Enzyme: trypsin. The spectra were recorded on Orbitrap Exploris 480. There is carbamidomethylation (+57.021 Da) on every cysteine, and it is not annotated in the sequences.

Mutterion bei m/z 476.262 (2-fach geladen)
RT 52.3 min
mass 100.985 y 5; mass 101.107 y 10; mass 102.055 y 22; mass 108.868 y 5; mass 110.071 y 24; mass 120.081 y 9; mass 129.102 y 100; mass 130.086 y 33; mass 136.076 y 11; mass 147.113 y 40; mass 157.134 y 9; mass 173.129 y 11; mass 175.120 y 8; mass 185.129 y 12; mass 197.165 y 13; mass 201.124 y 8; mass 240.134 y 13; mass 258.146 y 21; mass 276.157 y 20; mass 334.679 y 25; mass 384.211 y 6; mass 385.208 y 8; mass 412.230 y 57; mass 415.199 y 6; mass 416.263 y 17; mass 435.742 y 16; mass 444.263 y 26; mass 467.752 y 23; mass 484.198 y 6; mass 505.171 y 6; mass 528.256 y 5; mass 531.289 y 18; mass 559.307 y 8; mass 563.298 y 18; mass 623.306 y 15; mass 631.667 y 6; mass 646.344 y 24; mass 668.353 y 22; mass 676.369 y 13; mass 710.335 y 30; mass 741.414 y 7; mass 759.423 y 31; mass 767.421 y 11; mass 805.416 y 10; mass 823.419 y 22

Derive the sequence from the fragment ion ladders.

The uncharged mass of the precursor at m/z 476.262 (2+) is 950.509 Da.

From the C-terminus, the y series, with water plus one proton (19.018) as its origin:
y1 147.113: +128.095 = K
y2 276.157: +129.044 = E
y 563.298: +287.141 = tentatively M + R, or T + W, order unknown
y 710.335: +147.037 = M(+15.99)
y 823.419: +113.084 = L/I
Last y ion to whole peptide (MH+): 128.10 = K

Reading from the N-terminal end, the b series starts at a proton (1.007):
b 676.369: +675.362 = a stretch of undetermined residues
b 805.416: +129.047 = E
From the last b ion to the whole peptide (MH+ - H2O): 128.09 = K

So far the sequence reads KLM[+15.9949]{287.141}EK, with masses in place of the unread parts. Read L as L or I.

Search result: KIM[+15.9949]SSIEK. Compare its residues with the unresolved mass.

287.141 Da is SSI, whose residues add up to 287.148.
Calculated mass 950.511 Da; observed 950.509 Da.

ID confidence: confident
Matched peaks: 129.102: y1-H2O+, 147.113: y1+, 130.086: y1-NH3+, 759.423: y7-CH4SO+, 710.335: y6+, 444.263: parent-CH4SO++, 646.344: y6-CH4SO+, 467.752: parent-NH3++, 102.055: immonium E, 823.419: y7+, 258.146: y2-H2O+, 276.157: y2+, 563.298: y5+, 676.369: b6+, 805.416: b7+, 101.107: a1+, 741.414: b7-CH4SO+